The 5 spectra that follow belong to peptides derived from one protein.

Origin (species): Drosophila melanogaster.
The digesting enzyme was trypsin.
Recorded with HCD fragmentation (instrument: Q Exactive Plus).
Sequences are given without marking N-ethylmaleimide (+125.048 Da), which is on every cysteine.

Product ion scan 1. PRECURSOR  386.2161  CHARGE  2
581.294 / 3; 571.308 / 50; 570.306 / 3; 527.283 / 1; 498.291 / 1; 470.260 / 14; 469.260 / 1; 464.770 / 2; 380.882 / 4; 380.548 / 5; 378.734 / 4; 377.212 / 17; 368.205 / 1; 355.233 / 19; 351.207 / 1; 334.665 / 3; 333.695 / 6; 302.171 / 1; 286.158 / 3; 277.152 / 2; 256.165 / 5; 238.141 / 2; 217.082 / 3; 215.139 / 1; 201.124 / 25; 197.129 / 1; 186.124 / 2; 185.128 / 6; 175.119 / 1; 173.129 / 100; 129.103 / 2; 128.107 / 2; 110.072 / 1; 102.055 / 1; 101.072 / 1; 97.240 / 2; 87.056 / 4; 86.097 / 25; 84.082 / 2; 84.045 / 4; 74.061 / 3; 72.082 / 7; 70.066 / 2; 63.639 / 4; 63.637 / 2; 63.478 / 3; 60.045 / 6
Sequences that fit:
* SLTDVAR[Label:13C(6)15N(4)] (prob. 98%)
Fragment ions:
60.045,a1
72.082,Imm-V
74.061,Imm-T
86.097,Imm-L/I
173.129,a2
185.128,y1
197.129,internal LT-H2O
201.124,b2
215.139,internal LT
217.082,internal TD
256.165,y2
277.152,y5-H2O(2+)
286.158,y5(2+)
302.171,b3
333.695,y6-H2O(2+)
355.233,y3
377.212,precursor-H2O(2+)
470.260,y4
571.308,y5

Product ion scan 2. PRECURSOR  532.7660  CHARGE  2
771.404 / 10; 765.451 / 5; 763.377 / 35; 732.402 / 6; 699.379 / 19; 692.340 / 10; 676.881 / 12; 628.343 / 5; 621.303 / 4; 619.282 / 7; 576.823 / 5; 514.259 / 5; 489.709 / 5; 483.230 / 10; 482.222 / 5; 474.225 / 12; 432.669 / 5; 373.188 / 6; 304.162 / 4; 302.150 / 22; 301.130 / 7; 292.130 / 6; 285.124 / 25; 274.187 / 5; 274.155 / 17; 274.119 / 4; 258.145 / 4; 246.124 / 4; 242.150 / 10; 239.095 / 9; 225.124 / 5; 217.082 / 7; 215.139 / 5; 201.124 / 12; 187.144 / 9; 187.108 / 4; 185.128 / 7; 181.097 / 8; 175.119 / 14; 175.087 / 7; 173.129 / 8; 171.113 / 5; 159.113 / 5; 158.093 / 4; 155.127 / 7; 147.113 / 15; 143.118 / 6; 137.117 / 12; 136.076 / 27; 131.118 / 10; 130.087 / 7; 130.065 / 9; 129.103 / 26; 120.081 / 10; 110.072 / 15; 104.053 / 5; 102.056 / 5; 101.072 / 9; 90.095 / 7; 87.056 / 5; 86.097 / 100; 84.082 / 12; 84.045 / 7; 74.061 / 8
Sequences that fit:
* VW[Oxidation]AAM[Oxidation]VAER (prob. 90%)
Fragment ions:
84.045,Imm-E-H2O
102.056,Imm-E
104.053,Imm-M
158.093,y1-NH3
175.119,y1
274.155,a2
302.150,b2
304.162,y2
373.188,b3
474.225,y8-H2O(2+)
483.230,y8(2+)
621.303,y5
628.343,y6-CH4SO
692.340,y6
699.379,y7-CH4SO
763.377,y7

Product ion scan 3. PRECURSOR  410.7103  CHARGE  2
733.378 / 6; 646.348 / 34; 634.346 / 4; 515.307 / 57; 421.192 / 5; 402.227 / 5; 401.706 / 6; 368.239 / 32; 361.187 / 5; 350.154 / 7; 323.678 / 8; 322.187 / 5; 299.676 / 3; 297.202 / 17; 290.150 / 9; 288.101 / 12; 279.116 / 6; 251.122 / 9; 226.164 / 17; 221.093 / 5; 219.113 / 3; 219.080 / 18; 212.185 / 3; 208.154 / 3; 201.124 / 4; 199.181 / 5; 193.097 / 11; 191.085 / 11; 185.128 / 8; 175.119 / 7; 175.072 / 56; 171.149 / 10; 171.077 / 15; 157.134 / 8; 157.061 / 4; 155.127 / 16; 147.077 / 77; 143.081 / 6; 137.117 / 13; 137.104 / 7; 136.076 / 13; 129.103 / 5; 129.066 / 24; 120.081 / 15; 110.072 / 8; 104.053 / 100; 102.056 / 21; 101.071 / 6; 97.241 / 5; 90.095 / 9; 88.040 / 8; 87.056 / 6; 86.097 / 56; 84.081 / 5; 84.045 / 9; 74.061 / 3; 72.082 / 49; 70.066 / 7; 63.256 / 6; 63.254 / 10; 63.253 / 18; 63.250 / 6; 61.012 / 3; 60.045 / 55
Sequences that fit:
* SSMFAAAK[Label:13C(6)15N(2)] (prob. 99%)
Fragment ions:
60.045,a1
104.053,Imm-M
120.081,Imm-F
137.117,y1-H2O
143.081,internal AA
147.077,a2
155.127,y1
157.061,b2-H2O
175.072,b2
191.085,internal SM-CO
208.154,y2-H2O
219.080,internal SM
219.113,internal FA
226.164,y2
251.122,internal MF-CO
279.116,internal MF
288.101,b3-H2O
290.150,internal FAA
297.202,y3
323.678,y6(2+)
350.154,internal MFA
361.187,internal FAAA
368.239,y4
401.706,precursor-H2O(2+)
421.192,internal MFAA
515.307,y5
646.348,y6
733.378,y7

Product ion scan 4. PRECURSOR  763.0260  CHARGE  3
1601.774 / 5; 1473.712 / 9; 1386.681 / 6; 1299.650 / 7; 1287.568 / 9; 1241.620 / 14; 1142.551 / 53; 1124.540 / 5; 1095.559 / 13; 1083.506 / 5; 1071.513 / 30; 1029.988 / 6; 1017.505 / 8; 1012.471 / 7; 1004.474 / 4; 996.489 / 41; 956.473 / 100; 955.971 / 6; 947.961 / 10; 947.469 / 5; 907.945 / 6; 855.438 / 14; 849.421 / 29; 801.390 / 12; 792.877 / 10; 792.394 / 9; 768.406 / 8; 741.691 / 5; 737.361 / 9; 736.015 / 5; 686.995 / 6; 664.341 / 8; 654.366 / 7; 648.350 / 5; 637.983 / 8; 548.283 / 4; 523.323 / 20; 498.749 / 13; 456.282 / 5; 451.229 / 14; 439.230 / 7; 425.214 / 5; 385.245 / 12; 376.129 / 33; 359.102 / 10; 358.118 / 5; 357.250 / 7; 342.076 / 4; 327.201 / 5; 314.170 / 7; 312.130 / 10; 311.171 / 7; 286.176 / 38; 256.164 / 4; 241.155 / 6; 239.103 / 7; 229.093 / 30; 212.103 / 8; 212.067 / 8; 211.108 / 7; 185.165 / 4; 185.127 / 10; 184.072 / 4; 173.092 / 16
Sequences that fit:
* NNM[Oxidation]PNVQSSGFVFGQNVHER[Label:13C(6)15N(4)] (prob. 99%)
Fragment ions:
185.127,y1
212.067,b2-NH3
212.103,internal PN
229.093,b2
311.171,internal PNV
312.130,b3-CH4SO
314.170,y2
358.118,b3-H2O
359.102,b3-NH3
376.129,b3
425.214,y7(2+)
439.230,internal PNVQ
451.229,y3
498.749,y8(2+)
548.283,y9(2+)
637.983,y17(3+)
664.341,y5
686.995,y18(3+)
737.361,y13(2+)
741.691,precursor-CH4SO(3+)
792.394,y6
792.877,y14-NH3(2+)
801.390,y14(2+)
849.421,y7
907.945,y16(2+)
947.469,y17-H2O(2+)
947.961,y17-NH3(2+)
956.473,y17(2+)
996.489,y8
1029.988,y18(2+)
1095.559,y9
1299.650,y11
1386.681,y12
1473.712,y13
1601.774,y14

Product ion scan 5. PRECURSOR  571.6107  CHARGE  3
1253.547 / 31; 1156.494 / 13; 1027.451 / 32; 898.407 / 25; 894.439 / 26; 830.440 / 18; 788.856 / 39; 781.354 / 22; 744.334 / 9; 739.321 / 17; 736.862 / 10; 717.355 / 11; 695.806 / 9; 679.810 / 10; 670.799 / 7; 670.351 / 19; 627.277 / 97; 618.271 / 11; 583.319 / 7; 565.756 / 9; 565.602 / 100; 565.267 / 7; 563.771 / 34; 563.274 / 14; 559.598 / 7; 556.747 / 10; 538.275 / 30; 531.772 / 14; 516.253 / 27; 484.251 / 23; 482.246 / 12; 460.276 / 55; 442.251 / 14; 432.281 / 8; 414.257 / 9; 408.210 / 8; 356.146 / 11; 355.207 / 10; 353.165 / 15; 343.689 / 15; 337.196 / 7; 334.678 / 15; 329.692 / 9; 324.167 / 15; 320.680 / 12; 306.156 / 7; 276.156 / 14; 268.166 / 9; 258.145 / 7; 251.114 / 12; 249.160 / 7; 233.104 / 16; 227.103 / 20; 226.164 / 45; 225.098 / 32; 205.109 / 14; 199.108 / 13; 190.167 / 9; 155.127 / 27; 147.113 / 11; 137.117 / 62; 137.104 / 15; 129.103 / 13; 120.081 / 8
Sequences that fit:
* K[Label:13C(6)15N(2)]VSHPEECSVEEAK[Label:13C(6)15N(2)] (prob. 99%)
Fragment ions:
137.117,y1-H2O
155.127,y1
199.108,internal PE-CO
225.098,internal SH
226.164,y2
227.103,internal PE
306.156,internal VSH-H2O
324.167,internal VSH
337.196,y3-H2O
343.689,b6(2+)
355.207,y3
356.146,internal PEE
408.210,b7(2+)
432.281,a4
460.276,b4
484.251,y4
556.747,b9-H2O(2+)
565.602,precursor-H2O(3+)
565.756,b9(2+)
583.319,y5
618.271,y10-H2O(2+)
627.277,y10(2+)
670.351,y6
670.799,b11-H2O(2+)
679.810,b11(2+)
695.806,y11(2+)
739.321,y12(2+)
744.334,b12(2+)
788.856,y13(2+)
898.407,y7
1027.451,y8
1156.494,y9
1253.547,y10

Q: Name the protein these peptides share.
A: LD02979p (RanBP3, Q9VCI7).

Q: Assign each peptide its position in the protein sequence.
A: SSMFAAAK (111-118), NNMPNVQSSGFVFGQNVHER (119-138), SLTDVAR (218-224), VWAAMVAER (304-312), KVSHPEECSVEEAK (356-369).

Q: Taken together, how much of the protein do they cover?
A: Covered: 58 of 449 residues = 13%.